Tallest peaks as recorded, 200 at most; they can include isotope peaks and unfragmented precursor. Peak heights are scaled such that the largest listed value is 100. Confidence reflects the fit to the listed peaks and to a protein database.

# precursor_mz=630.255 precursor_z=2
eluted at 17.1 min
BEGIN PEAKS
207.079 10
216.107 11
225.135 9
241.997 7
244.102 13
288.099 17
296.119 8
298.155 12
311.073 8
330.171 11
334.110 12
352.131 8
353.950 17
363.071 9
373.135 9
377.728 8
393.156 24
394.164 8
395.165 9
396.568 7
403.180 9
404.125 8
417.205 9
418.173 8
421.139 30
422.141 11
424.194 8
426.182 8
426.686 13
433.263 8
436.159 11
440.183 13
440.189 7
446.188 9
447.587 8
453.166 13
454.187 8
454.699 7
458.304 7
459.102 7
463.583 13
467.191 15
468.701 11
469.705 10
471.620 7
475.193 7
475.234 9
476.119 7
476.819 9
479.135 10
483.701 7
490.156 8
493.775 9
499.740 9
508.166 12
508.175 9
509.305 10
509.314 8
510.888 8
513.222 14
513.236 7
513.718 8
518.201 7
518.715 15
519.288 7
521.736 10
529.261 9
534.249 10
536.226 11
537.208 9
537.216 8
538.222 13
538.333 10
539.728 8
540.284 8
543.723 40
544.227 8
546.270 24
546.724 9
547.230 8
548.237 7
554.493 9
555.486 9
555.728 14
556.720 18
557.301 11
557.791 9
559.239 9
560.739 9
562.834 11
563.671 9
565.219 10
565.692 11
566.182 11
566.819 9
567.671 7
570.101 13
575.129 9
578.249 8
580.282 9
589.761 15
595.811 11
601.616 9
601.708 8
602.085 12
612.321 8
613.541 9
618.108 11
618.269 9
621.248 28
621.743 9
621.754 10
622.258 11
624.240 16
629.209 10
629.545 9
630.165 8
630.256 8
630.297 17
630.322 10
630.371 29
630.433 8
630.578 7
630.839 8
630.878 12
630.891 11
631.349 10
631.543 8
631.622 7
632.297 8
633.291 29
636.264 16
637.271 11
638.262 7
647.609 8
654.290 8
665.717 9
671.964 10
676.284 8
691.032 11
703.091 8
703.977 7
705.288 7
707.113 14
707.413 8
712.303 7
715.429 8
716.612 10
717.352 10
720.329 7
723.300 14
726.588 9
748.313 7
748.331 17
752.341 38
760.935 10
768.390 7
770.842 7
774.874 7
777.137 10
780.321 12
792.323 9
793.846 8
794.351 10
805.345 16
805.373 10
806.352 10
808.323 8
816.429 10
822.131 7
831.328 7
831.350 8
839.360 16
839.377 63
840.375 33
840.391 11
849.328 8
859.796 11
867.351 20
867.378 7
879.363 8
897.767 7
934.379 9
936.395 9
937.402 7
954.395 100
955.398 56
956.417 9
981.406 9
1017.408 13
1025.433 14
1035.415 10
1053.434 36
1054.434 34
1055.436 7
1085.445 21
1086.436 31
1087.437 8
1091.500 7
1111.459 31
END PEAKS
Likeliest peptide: SSMDSKSSGWGM (confident, 99%)
Molecular formula: C50H78N14O20S2; Calculated monoisotopic mass: 1258.4958 Da; Matched intensity: 33%; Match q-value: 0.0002; Protein: TAR DNA-binding protein 43 (Tardbp, Q921F2); Species: Mus musculus; Neutral mass: 1258.495 Da; Residues the ladder does not order: S8-G9
Peak labels:
954.395	y9
839.377	y8
955.398	y9 isotope
752.341	y7
1053.434	b10
1054.434	b10 isotope
840.375	y8 isotope
421.139	b4
621.248	precursor-H2O^2+
393.156	y3
1085.445	y10
867.351	b9
288.099	b3-H2O
624.240	y6
636.264	b6
839.360	a9
518.715	b10-NH3^2+
723.300	b7
555.728	b11^2+
1025.433	a10
637.271	b6 isotope
422.141	b4 isotope
468.701	y9-H2O^2+
622.258	precursor-H2O^2+ 2nd isotope
1035.415	b10-H2O
207.079	y2
621.754	precursor-H2O^2+ isotope
936.395	y9-H2O
508.175	b5
546.724	b11-H2O^2+
537.208	y5
792.323	b8-H2O
418.173	internal SSGW
547.230	b11-H2O^2+ isotope
630.256	precursor^2+
849.328	b9-H2O
490.156	b5-H2O
1055.436	b10 2nd isotope
705.288	b7-H2O
937.402	y9-H2O isotope

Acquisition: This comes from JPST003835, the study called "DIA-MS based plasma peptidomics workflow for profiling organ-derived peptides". Source organism: Mus musculus. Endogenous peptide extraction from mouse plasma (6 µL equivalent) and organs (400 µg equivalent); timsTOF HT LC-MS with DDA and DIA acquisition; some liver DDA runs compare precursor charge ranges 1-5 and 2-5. Recorded for this sample: material: kidney; extract: endogenous peptide extract. No protease digestion was performed before the peptides were measured. Source instrument: timsTOF HT.